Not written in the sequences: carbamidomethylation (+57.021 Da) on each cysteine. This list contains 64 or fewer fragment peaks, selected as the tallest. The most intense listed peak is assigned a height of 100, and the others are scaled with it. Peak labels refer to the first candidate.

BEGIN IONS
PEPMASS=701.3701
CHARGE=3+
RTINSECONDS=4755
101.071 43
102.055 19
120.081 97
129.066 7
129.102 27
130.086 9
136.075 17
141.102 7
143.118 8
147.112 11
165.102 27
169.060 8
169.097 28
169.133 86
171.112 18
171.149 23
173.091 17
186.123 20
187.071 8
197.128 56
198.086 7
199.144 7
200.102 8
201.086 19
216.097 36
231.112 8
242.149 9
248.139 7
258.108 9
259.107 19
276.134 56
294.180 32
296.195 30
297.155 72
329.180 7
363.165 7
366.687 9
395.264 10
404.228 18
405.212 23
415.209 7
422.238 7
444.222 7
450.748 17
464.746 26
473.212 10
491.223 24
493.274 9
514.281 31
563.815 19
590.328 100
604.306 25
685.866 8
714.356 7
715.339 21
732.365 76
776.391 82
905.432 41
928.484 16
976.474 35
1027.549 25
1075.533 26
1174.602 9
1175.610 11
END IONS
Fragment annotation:
y1 +K 147.11
y2 +F 294.18
y3 +Q 422.24
y4 +A 493.27
y5 +P 590.33
y7 +GE 776.39
y8 +E 905.43
y9 +A 976.47
y10 +V 1075.53
y11 +V 1174.60
y13^2+ +PV 685.87
b2 +FQ 276.13
b3 +S 363.17
b4 +Q 491.22
b5 +I 604.31
b6 +Q 732.37
b8 +PV 928.48
b9 +V 1027.55
y1-H2O 129.10
y1-NH3 130.09
y3-H2O 404.23
y3-NH3 405.21
b2-NH3 259.11
b4-H2O 473.21
b6-H2O 714.36
b6-NH3 715.34
a2 248.14
int. PA-CO 141.10
int. VA-CO 143.12
int. EG-H2O 169.06
int. PA 169.10
int. PV-CO 169.13
int. VA 171.11
int. VV-CO 171.15
int. AE-CO 173.09
int. EG 187.07
int. PV 197.13
int. QS-H2O 198.09
int. VV 199.14
int. AQ 200.10
int. AE 201.09
int. QS 216.10
int. QI 242.15
int. AEG 258.11
int. PVV 296.20
int. PAQ 297.16
int. SQI 329.18
int. PVVV 395.26
int. PAQF 444.22
imm Q 101.07
imm E 102.06
imm F 120.08
y11 iso1 1175.61
Best candidate: FQSQIQPVVVAEGEPAQFK, probability 0.99
Modified residues: none; Molecular formula: C96H148N24O29; Calculated monoisotopic mass: 2101.0844 Da; Precursor error: +1.9 ppm; Share of listed intensity explained: 88%; Bond coverage: 15 of 18; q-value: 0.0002; Taxon: Brugia malayi; Stretches of unproven order: F1-Q2, P7-V8, G13-E14

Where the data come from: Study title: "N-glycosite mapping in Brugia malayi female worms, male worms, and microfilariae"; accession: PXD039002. The sample was sourced from Brugia malayi. The sample: material: whole worms; time: adult female; treatment: PNGase F deglycosylation in 18O water; extract: total tryptic peptides (no enrichment). The protease here was trypsin. MS2 spectra: HCD, acquired on Q Exactive.